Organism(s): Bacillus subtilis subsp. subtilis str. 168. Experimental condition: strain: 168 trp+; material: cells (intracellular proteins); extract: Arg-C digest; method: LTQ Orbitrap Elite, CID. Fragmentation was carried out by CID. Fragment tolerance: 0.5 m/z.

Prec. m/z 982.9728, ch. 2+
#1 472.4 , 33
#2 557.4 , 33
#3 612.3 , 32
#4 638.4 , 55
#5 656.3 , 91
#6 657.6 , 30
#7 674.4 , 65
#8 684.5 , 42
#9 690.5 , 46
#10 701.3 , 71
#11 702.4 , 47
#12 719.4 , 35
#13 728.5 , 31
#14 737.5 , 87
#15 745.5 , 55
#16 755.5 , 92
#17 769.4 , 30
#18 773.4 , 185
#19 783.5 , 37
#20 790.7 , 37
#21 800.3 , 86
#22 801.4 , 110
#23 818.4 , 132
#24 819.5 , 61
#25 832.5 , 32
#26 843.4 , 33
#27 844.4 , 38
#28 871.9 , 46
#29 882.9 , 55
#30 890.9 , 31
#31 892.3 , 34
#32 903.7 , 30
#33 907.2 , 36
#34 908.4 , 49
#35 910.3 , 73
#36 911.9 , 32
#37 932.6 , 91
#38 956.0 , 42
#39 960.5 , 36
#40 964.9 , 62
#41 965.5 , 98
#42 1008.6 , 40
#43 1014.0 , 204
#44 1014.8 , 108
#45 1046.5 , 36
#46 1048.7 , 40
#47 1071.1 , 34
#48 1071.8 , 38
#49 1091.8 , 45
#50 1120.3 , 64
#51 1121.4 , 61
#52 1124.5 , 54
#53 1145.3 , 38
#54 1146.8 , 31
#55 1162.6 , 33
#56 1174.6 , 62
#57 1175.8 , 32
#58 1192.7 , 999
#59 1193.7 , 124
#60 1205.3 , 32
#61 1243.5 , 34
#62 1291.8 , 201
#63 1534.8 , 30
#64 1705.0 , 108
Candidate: VTTEGWVPIYEKDSVNQ
Chance of being right: 99%
Not ruled out: n/a
Formula: C88H133N21O30
Monoisotopic mass: 1963.9527 Da
Explained intensity: 50%
Cleavages seen: 7 of 16
Measured neutral mass: 1963.931 Da
Termini: one end was not made by the enzyme
Stretches of unproven order: V1-T3, G5-W6, P8-Y10, K12-V15, N16-Q17
Peak labels: 656.3 -> b6-18, 674.4 -> b6, 690.5 -> y6, 745.5 -> a7, 755.5 -> b7-18, 773.4 -> b7, 801.4 -> y7-18, 819.5 -> y7, 832.5 -> y14^2, 965.5 -> y8-17 or b9-18, 1146.8 -> b10, 1174.6 -> y10-18, 1192.7 -> y10, 1193.7 -> y10 isotope, 1291.8 -> y11, 1534.8 -> y13, 1705.0 -> b15